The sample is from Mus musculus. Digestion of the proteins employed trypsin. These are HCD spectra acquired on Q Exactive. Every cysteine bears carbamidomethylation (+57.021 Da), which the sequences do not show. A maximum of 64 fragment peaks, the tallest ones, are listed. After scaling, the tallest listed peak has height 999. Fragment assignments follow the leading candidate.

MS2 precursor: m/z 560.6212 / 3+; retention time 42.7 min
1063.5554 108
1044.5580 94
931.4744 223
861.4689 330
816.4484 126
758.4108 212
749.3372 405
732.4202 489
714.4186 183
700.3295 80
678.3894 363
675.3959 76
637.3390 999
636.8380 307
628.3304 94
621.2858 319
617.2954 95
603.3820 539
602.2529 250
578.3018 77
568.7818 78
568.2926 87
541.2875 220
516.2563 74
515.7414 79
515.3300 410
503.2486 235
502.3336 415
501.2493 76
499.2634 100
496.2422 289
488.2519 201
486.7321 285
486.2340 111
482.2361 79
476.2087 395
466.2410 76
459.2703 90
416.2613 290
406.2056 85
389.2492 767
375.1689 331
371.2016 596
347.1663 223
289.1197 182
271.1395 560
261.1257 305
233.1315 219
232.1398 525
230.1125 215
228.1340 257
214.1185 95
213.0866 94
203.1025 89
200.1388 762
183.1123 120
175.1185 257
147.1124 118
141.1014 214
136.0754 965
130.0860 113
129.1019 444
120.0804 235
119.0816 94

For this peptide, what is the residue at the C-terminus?
Lysine, i.e. K.

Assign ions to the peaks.
147.1124 = y1, 389.2492 = y2, 502.3336 = y3, 603.3820 = y4, 732.4202 = y5, 861.4689 = y6, 1063.5554 = y8, 228.1340 = b2, 375.1689 = b3, 488.2519 = b4, 617.2954 = b5, 129.1019 = y1-H2O, 130.0860 = y1-NH3, 714.4186 = y5-H2O, 700.3295 = b6-H2O, 200.1388 = a2, 503.2486 = internal LM[+15.9949]IE

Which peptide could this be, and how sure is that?
NLM[+15.9949]IETTEETIK[+114.0429]K, probability 0.99

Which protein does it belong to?
RNA-binding protein 47 (Rbm47, Q91WT8), residues 252 to 264.

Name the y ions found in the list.
y1, y2, y3, y4, y5, y6 and y8.

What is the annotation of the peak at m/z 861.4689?
What appears at m/z 861.4689 is y6, namely the last 6 residues (EETIKK), charge 1+.

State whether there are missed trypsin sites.
Count: 0.